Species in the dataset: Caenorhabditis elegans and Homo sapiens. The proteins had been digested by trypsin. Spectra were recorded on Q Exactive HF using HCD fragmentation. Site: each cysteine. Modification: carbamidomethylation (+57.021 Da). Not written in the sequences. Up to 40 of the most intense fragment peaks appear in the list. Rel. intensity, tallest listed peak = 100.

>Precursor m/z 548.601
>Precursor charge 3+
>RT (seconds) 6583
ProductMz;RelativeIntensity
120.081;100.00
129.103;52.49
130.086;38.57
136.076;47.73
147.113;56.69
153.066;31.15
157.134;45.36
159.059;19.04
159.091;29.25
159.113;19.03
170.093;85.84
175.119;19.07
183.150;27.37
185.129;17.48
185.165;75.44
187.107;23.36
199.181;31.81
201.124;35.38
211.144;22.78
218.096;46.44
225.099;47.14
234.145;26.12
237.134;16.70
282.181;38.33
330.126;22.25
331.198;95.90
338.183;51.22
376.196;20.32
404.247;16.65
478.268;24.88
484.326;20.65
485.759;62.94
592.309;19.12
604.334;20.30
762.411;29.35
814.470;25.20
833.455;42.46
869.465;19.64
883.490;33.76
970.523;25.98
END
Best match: NMDDVVHAAVNFPSK (99%)
Modifications: none
Elemental formula: C71H110N20O23S
Monoisotopic mass: 1642.7773 Da
Bond coverage: 8 of 14
Source protein: GTP-binding protein cgp-1 (cgp-1, Q18905)
Location: 321-335
Protein's organism: Caenorhabditis elegans
Peak identities: [(120.08, "Imm-F"), (129.10, "y(1)-H2O"), (130.09, "y(1)-NH3"), (147.11, "y(1)"), (218.10, "a(2)"), (234.15, "y(2)"), (331.20, "y(3)"), (478.27, "y(4)"), (485.76, "y(9)^2"), (592.31, "y(5)"), (762.41, "y(7)"), (833.46, "y(8)")]